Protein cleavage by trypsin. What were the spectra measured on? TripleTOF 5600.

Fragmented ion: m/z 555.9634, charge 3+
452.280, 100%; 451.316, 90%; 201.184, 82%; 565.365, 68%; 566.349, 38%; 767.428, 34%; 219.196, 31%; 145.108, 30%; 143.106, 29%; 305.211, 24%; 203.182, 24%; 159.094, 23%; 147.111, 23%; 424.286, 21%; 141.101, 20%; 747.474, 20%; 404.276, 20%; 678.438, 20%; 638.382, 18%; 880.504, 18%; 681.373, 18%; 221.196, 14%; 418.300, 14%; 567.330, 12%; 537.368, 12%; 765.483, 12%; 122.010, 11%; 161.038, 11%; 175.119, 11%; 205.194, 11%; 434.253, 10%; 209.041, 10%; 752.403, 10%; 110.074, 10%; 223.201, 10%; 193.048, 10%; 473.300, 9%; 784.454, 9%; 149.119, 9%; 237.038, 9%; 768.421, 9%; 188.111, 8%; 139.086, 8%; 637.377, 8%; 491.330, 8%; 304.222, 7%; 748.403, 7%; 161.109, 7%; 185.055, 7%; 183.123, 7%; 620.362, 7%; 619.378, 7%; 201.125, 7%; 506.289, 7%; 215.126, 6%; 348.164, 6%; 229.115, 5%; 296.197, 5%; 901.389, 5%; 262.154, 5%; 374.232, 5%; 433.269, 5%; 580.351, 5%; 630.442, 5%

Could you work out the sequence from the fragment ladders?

Neutral mass 1664.868 Da (precursor m/z 555.9634, 3+).

Reading the y ions from the C-terminus, with water plus a proton (19.018) as the start:
y1 451.316: +432.298 = K(+304.21)
y2 566.349: +115.033 = D
y3 681.373: +115.024 = D
y4 752.403: +71.030 = A
y5 901.389: +148.986 = C(+45.99)
The whole peptide (MH+) lies 764.49 above the last y ion, matching an open gap

In the b series, reading runs from the N-terminus and begins at a proton (1.007):
b1 452.280: +451.273 = F with the terminal +304.21
b2 565.365: +113.085 = L/I
b3 678.438: +113.073 = L/I
b4 765.483: +87.045 = S

The matched sequence, (itraq8)-FILSC(mmts)ADDK(itraq8), has a theoretical mass of 1664.873 Da. These steps cannot tell L from I.

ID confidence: 0.99
What each peak is: tag ion = 305.211; a1 = 424.286; y1 = 451.316; b1 = 452.280; a2 = 537.368; b2 = 565.365; y2 = 566.349; b3 = 678.438; y3 = 681.373; b4-H2O = 747.474; y4 = 752.403; b4 = 765.483; y5 = 901.389